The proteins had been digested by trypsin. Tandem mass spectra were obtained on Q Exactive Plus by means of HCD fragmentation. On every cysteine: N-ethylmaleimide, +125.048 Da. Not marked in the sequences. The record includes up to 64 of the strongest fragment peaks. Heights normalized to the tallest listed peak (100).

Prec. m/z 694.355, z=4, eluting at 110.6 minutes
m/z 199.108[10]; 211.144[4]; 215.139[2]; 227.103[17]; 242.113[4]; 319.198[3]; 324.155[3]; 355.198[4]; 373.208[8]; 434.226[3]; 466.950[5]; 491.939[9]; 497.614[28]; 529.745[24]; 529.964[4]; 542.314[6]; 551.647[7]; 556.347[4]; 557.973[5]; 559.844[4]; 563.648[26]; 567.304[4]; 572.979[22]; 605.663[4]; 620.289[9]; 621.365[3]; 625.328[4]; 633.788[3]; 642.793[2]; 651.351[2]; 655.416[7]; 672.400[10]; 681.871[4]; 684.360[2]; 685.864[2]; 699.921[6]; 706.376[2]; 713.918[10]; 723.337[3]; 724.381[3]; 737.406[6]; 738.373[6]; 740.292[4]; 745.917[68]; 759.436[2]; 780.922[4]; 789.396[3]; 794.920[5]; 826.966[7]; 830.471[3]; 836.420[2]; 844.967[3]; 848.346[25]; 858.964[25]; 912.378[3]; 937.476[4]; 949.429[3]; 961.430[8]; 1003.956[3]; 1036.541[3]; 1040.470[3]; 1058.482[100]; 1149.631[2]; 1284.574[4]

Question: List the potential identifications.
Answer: KLSVQVIGHRPAGM(ox)PEPLCGEDTAK
Reliability: secure

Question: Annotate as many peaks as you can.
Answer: y9 = 1058.482, b14 2+ = 745.917, b14 3+ = 497.614, b16 2+ = 858.964, y7 = 848.346, y9 2+ = 529.745, b16 3+ = 572.979, int PE = 227.103, int PE-CO = 199.108, b13 2+ = 672.400, y6 = 620.289, y8 = 961.430, b6 = 655.416, b14-NH3 2+ = 737.406, b15 3+ = 529.964, y11 = 1284.574, int PLCGED = 740.292, b10 2+ = 559.844, int PL = 211.144, b5 = 556.347, y11-H2O 2+ = 633.788, y18 2+ = 1003.956, y9-H2O = 1040.470, int PEP = 324.155, y3 = 319.198, y4 = 434.226, y11 2+ = 642.793

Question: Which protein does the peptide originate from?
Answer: RE02581p (Nrd1, Q5U158), residues 1014 to 1038.

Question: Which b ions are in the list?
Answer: b5, b6, b10, b13, b14, b15 and b16.

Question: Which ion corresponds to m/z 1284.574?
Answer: Peak m/z 1284.574 -> y11: the last 11 residues (PEPLCGEDTAK), charge 1+.